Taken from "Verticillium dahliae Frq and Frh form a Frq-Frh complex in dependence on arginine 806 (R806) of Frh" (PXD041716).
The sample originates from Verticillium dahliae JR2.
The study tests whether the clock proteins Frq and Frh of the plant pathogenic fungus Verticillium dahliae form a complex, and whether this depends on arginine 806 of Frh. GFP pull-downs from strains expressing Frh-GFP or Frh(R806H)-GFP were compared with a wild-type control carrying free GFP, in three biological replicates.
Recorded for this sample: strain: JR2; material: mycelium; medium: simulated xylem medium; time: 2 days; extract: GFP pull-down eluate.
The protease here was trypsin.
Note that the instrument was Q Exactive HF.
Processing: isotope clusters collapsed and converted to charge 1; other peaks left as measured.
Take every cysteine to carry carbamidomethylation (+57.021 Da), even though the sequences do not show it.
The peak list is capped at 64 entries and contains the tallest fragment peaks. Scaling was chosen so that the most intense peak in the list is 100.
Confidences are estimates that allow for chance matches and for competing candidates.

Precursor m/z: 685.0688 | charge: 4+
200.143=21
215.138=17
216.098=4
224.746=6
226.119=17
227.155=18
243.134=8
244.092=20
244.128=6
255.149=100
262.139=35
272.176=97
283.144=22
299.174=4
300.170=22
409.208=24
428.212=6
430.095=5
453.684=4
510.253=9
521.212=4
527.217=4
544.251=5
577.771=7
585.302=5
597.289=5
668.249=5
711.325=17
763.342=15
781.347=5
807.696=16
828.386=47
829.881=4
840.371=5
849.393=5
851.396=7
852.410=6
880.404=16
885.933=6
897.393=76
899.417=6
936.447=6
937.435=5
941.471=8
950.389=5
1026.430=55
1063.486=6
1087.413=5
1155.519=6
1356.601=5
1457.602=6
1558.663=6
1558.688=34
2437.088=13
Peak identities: y2+ +DK at 262.139, y3+ +F at 409.208, y4+ +T at 510.253, y5+ +S at 597.289, y6+ +N at 711.325, y7+ +E at 840.371, y8+ +G at 897.393, y9+ +E at 1026.430, y10++ +K at 577.771, y12+ +SD at 1356.601, y14+ +TT at 1558.688, y16++ +LV at 885.933, y17++ +T at 936.447, b2+ +WL at 300.170, y2-H2O+ at 244.128, b8-NH3+ at 950.389, b9-NH3+ at 1063.486, a2+ at 272.176, internal-TL at 215.138, internal-DQ-CO at 216.098, internal-LE at 243.134, internal-DQ at 244.092
Matches:
1. WLEDQGHTLVTTSDKEGENSTFDK	0.99
Modifications: none | Theoretical neutral mass: 2736.2515 Da | Observed mass: 2736.246 Da